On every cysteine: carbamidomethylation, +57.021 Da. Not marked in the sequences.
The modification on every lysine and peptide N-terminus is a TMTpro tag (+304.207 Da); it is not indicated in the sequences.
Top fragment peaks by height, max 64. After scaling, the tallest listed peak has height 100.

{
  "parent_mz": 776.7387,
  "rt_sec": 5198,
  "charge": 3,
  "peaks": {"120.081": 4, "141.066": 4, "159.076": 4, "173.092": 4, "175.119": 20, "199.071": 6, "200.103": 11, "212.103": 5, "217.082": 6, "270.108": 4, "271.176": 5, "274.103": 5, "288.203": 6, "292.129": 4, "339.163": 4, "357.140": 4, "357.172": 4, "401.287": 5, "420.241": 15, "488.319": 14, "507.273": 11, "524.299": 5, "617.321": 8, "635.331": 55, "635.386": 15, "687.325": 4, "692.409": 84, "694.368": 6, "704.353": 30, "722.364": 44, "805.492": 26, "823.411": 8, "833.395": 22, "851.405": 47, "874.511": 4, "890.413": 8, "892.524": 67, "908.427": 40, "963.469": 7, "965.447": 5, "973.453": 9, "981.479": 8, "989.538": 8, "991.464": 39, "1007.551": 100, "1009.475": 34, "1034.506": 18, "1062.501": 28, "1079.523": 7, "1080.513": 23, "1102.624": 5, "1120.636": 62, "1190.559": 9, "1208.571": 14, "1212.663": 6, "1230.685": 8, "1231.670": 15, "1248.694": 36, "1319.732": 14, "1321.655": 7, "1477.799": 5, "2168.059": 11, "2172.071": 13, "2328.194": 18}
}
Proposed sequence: DSQSEGTAQLDSIGFSIIR - 99%
Modified residues: only the fixed ones
Calculated monoisotopic mass: 2327.1930 Da
Mass error: +0.6 ppm
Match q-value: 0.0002
Taxon: Rattus norvegicus
Neutral mass: 2327.194 Da
Order taken from the database: none
Peak annotations: {"y9": 1007.551, "y6": 692.409, "y8": 892.524, "y10": 1120.636, "b3": 635.331, "b5": 851.405, "b4": 722.364, "b6": 908.427, "b7-H2O": 991.464, "y11": 1248.694, "b7": 1009.475, "b4-H2O": 704.353, "b8-H2O": 1062.501, "y7": 805.492, "b8": 1080.513, "b5-H2O": 833.395, "y1": 175.119, "precursor": 2328.194, "y5": 635.386, "y11-NH3": 1231.670, "b1": 420.241, "y4": 488.319, "y12": 1319.732, "b9": 1208.571, "b2": 507.273, "int AQ": 200.103, "b9-H2O": 1190.559, "y11-H2O": 1230.685, "a7": 981.479, "y9-H2O": 989.538, "b3-H2O": 617.321, "a5": 823.411, "b6-H2O": 890.413, "b10": 1321.655, "y2": 288.203, "int SE-H2O": 199.071, "int SE": 217.082, "a4": 694.368, "y10-H2O": 1102.624, "int SEG": 274.103, "y3": 401.287, "y14": 1477.799, "y2-NH3": 271.176, "int GT-H2O": 141.066, "int GT": 159.076, "immonium F": 120.081, "y8-H2O": 874.511, "int TA": 173.092, "int GFS": 292.129}

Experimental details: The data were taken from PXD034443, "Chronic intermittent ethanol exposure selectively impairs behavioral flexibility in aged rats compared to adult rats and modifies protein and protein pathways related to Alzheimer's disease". The sample derives from Rattus norvegicus. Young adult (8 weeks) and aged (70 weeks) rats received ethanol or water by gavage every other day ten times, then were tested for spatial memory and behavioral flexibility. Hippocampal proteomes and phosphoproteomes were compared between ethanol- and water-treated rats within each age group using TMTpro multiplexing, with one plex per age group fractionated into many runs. Digested with trypsin. The experiment used Q Exactive HF as its mass spectrometer.